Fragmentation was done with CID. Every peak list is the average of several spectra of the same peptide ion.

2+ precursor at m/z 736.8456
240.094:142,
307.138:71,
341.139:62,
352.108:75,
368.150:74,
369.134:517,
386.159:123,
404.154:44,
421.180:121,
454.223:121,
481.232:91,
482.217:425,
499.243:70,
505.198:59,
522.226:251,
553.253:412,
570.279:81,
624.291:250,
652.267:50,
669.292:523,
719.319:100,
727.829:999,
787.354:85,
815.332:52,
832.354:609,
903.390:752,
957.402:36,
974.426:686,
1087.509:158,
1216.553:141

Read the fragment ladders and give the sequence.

Precursor m/z = 736.8456, charge = 2+, neutral mass = 1471.677 Da.

Take water plus a proton (19.018) as the start and read the y series from the C-terminus:
y ion 307.138: +288.120 = a stretch of undetermined residues
y ion 421.180: +114.042 = N
y ion 522.226: +101.046 = T
y ion 669.292: +147.066 = F
y ion 832.354: +163.062 = Y
y ion 903.390: +71.036 = A
y ion 974.426: +71.036 = A
y ion 1087.509: +113.083 = L/I
y ion 1216.553: +129.044 = E
Delta mass, final y ion to intact peptide (MH+): 256.13 = tentatively Q + Q

Stepping through the b ions from the N-terminus, beginning from a proton (1.007):
b ion 386.159: +385.152 = a stretch of undetermined residues
b ion 499.243: +113.084 = L/I
b ion 570.279: +71.036 = A

These steps get as far as [gap 256.13]ELAAYFTN[gap 288.120], leaving the gaps open. L = Leu or Ile.

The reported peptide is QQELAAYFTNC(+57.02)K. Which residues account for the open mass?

256.13 = QQ (calculated 256.117)
288.120 = C(+57.02)K (calculated 288.126)
Total: 1471.677 Da calculated, 1471.677 Da from the precursor.

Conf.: near certain
Peaks accounted for: b2-NH3 at 240.094, y2 at 307.138, b3-H2O at 368.150, b3-NH3 at 369.134, b3 at 386.159, y3-NH3 at 404.154, y3 at 421.180, b4-H2O at 481.232, b4-NH3 at 482.217, b4 at 499.243, y4-NH3 at 505.198, y4 at 522.226, b5-NH3 at 553.253, b5 at 570.279, b6-NH3 at 624.291, y5-NH3 at 652.267, y5 at 669.292, p-H2O++ at 727.829, b7-NH3 at 787.354, y6-NH3 at 815.332, y6 at 832.354, y7 at 903.390, y8-NH3 at 957.402, y8 at 974.426, y9 at 1087.509, y10 at 1216.553